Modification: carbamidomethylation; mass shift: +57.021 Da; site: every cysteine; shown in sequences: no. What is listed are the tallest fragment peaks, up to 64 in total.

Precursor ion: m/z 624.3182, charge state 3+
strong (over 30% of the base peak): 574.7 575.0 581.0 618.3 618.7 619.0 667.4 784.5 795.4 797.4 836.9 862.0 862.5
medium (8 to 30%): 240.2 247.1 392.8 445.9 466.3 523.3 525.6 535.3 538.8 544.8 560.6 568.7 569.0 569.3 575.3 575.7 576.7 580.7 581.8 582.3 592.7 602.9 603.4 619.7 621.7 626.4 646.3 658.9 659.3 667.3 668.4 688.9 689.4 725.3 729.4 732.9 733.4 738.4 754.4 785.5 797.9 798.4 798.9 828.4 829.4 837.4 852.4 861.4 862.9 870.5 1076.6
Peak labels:
* 392.8 = b7(2+)
* 538.8 = b9(2+)
* 574.7 = b14(3+)
* 602.9 = b10(2+)
* 618.7 = p-H2O(3+)
* 667.3 = y5
* 732.9 = b12(2+)
* 784.5 = b7
* 785.5 = b7 M+1
* 795.4 = y6
* 797.4 = b13(2+)
* 828.4 = y13(2+)
* 861.4 = b14(2+)
* 1076.6 = b9
Leading candidate: SKARIVEYEKEMEKM
Assignment confidence: very strong, 99%
Modified residues: none
Formula: C80H135N21O26S2
Calculated mass: 1869.9329 Da
Mass error: -0.0 ppm
Intensity explained: 34%
Protein: ATP synthase peripheral stalk subunit d, mitochondrial (ATP5PD, O75947)
Location: 108-122
Measured neutral mass: 1869.933 Da
Order not shown by the fragments: S1-K2, A3-E7, Y8-E9, E11-M12

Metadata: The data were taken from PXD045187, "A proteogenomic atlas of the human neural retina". This sample is of Homo sapiens origin. Sample details: material: neural retina; clinical group: healthy (no visual impairment). The proteins underwent chymotrypsin digestion. Run on timsTOF Pro 2. Low-resolution MS/MS; allow 0.5 m/z on fragment masses.